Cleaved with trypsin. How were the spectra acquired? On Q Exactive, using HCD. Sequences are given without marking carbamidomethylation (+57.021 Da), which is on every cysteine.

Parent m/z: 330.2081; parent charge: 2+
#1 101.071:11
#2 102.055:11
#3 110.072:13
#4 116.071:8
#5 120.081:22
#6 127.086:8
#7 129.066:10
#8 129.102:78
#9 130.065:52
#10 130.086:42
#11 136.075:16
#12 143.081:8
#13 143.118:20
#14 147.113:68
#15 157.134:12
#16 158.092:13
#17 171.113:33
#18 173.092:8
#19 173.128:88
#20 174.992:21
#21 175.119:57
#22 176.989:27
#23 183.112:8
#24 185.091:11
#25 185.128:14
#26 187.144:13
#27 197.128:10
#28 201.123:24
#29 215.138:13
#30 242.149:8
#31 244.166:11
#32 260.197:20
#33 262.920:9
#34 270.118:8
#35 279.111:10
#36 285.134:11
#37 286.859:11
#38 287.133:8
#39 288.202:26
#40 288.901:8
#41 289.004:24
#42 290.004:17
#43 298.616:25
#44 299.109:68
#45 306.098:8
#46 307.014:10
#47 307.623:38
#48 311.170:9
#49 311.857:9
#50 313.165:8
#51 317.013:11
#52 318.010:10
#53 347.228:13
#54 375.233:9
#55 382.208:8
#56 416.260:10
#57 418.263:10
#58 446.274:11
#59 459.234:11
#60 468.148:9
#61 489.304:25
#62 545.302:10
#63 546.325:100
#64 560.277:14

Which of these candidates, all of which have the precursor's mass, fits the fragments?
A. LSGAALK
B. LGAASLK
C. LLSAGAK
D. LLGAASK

B = LGAASLK. b and y ions matched to peaks: 4 for A, 8 for B, 2 for C and 2 for D.

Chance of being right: 0.99
Fragment assignments: 147.11 is y1 +K | 260.20 is y2 +L | 347.23 is y3 +S | 418.26 is y4 +A | 489.30 is y5 +A | 546.33 is y6 +G | 171.11 is b2 +LG | 242.15 is b3 +A | 129.10 is y1-H2O | 130.09 is y1-NH3 | 201.12 is y4-NH3++ | 382.21 is b5-H2O | 143.12 is a2 | 287.13 is internal GAAS